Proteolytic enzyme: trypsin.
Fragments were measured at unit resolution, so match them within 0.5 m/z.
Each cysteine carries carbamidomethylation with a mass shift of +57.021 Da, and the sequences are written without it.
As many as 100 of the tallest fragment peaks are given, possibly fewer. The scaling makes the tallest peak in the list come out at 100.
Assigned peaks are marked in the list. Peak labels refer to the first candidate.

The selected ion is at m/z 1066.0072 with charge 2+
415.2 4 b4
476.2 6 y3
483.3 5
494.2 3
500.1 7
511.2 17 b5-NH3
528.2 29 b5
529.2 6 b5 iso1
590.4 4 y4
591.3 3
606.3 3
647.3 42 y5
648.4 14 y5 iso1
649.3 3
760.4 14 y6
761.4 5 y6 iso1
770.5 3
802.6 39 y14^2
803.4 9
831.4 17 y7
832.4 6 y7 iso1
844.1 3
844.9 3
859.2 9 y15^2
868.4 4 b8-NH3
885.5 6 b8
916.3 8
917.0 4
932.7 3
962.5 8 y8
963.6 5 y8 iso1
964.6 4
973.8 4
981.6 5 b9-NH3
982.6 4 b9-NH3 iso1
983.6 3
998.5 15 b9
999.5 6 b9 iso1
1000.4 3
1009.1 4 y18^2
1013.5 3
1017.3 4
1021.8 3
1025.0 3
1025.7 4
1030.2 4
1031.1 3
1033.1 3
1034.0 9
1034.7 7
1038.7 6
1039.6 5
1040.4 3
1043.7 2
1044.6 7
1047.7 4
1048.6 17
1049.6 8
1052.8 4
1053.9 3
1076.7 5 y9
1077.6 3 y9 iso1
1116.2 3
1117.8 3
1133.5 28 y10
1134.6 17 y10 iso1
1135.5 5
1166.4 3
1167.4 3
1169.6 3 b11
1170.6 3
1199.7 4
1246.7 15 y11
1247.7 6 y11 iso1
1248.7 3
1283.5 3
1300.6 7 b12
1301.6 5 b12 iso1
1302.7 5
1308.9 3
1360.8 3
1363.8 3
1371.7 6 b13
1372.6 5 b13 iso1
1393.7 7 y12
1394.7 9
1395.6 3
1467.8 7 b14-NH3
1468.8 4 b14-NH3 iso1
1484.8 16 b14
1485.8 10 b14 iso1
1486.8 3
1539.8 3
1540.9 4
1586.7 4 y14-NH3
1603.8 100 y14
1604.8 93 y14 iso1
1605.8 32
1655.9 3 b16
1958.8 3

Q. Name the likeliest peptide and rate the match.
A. NADNIPLM[+15.9949]IGNMAIGNWDR
Estimated probability: 0.99

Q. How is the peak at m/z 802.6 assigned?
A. Ion y14^2 is the peak at m/z 802.6: the last 14 residues (PLMIGNMAIGNWDR), charge 2+.

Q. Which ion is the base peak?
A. m/z 1603.8, ion y14, the last 14 residues (PLMIGNMAIGNWDR), charge 1+.

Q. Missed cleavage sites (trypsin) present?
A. Count: 0.